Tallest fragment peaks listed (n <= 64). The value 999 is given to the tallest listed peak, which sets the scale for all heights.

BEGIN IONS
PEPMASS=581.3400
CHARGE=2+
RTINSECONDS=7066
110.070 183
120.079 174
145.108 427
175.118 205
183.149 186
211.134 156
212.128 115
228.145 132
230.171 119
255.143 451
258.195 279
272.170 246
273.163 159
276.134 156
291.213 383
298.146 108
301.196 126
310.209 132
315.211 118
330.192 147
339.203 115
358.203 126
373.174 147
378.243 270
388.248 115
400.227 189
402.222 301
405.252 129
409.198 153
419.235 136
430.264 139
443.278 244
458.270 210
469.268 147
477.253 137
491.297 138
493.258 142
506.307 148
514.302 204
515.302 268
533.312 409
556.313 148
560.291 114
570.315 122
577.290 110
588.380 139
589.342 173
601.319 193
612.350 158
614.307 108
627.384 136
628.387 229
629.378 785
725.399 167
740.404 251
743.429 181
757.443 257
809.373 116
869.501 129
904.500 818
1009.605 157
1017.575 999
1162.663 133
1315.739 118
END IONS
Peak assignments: 175.12 = y1 +R, 272.17 = y2 +P, 419.24 = y3 +F, 629.38 = y5 +PL, 757.44 = y6 +Q, 904.50 = y7 +F, 258.20 = b1 +(itraq4)-L, 533.31 = b3 +FQ, 255.14 = y2-NH3, 740.40 = y6-NH3, 515.30 = b3-H2O, 612.35 = b4-H2O, 339.20 = internal-QPL, 120.08 = imm. F, 145.11 = tag ion
Assignment: (itraq4)-LFQPLFPR (firm, 99%)
PTMs: an iTRAQ 4-plex tag on the N-terminus; Elemental formula: C55[13C]3H88N13[15N]O11; Monoisotopic mass: 1160.6828 Da; Precursor mass error: -14.9 ppm; Explained intensity: 37%; Backbone bonds with an ion: 6 of 7; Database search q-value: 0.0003; From protein: Alpha-glucan family phosphorylase (DN052_00435, A0A2W1KGM1); Taxon: Acidithiobacillus ferrooxidans; Neutral mass: 1160.665 Da

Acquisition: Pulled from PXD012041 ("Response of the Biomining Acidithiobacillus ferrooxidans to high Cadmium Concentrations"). Sample origin: Acidithiobacillus ferrooxidans ATCC 53993. Sample details: strain: ATCC 53993; material: cells; itraq mix: control (114), adapted to 100 mM CdSO4 (115), 60 min shock in 75 mM CdSO4 (116). Proteolysis was carried out with trypsin. The measurements were made on TripleTOF 5600.